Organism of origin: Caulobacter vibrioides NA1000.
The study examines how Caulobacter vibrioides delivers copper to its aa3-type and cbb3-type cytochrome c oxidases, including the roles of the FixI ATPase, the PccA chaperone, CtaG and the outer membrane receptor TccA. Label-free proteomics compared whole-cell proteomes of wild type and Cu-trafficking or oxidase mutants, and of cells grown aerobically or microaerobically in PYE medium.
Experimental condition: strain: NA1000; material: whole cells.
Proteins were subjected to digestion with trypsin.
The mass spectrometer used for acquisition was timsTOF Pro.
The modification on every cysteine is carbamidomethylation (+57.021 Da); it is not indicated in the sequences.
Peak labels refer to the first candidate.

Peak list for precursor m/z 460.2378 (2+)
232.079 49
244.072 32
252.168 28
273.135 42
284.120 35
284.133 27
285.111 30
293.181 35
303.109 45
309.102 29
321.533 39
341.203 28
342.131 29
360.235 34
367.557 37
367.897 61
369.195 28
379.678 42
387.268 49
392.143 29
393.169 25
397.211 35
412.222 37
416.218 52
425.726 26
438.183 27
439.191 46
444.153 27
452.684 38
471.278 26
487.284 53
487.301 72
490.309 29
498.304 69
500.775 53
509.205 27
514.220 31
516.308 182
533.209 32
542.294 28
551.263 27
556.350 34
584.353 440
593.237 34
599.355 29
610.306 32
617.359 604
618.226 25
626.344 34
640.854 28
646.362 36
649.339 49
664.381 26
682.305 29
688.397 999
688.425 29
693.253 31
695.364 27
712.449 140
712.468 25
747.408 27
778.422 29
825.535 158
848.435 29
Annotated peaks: 387.268 = y3; 516.308 = y4; 617.359 = y5; 688.397 = y6; 848.435 = y7; 232.079 = b2; 303.109 = b3; 533.209 = b5; 498.304 = y4-H2O; 599.355 = y5-H2O
Likeliest peptide: ACATELVR
Assignment confidence: very high
Modified residues: only the fixed ones
Molecular formula: C37H66N12O13S
Precursor mass error: +1.9 ppm
Intensity explained: 46%
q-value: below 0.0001
Protein match: DNA repair protein RadA (radA, A0A0H3C7A4)
Location: 194-201
Protein's organism: Caulobacter vibrioides
Neutral mass: 918.461 Da